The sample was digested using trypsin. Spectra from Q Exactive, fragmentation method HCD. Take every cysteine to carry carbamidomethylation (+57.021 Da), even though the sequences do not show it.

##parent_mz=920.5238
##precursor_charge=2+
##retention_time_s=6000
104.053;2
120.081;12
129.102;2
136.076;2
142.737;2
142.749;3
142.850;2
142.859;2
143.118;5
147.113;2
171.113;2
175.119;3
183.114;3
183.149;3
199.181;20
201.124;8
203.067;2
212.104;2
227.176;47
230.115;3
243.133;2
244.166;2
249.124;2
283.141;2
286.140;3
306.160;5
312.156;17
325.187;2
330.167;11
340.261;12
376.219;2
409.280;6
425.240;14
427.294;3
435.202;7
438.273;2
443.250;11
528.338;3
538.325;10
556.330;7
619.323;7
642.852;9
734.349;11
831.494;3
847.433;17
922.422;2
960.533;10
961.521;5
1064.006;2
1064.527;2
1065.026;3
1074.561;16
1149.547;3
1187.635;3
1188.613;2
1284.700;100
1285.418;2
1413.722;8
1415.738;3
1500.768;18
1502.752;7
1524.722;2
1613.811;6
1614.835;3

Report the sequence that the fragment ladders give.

The precursor is at m/z 920.5238, its charge is 2+, and its neutral mass is 1839.033 Da.

The y ladder begins at 19.018 (water plus a proton) and is read from the C-terminus:
y1 175.119: +156.101 = R
y2 306.160: +131.041 = M
y3 435.202: +129.042 = E
y5 619.323: +184.121 = possibly A + L/I
y6 734.349: +115.026 = D
y7 847.433: +113.084 = L/I
y9 1074.561: +227.128 = possibly A + R, or L/I + N, or Q + V
y10 1187.635: +113.074 = L/I
y11 1284.700: +97.065 = P
y13 1500.768: +216.068 = possibly D + T, or E + S
From the last y ion to the whole peptide (MH+): 339.27 = a gap, not read here

b ions, from the N-terminus, starting at a proton (1.007):
b2 227.176: +226.169 = possibly L/I + L/I
b3 340.261: +113.085 = L/I
b4 427.294: +87.033 = S
b5 556.330: +129.036 = E

Reading, N- to C-terminus: [226.169]LSEPL[227.128]LD[184.121]EMR (unresolved stretches are given as masses). Read L as L or I.

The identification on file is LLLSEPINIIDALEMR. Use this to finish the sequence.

The gap of 226.169 is LL, calculated 226.168.
The gap of 227.128 is NI, calculated 227.127.
The gap of 184.121 is AL, calculated 184.121.
Whole peptide: calculated 1839.018 Da, measured 1839.033.

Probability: 0.99
Peak annotations: 104.053 (M immonium), 175.119 (y1), 183.114 (int. LS-H2O), 199.181 (a2), 201.124 (int. LS), 227.176 (b2), 243.133 (int. LE), 306.160 (y2), 312.156 (int. LSE-H2O), 325.187 (int. PIN), 330.167 (int. LSE), 340.261 (b3), 409.280 (b4-H2O), 427.294 (b4), 435.202 (y3), 438.273 (int. PINI), 443.250 (int. LLSE), 528.338 (a5), 538.325 (b5-H2O), 556.330 (b5), 619.323 (y5), 642.852 (y11^2), 734.349 (y6), 847.433 (y7), 1074.561 (y9), 1187.635 (y10), 1284.700 (y11), 1500.768 (y13)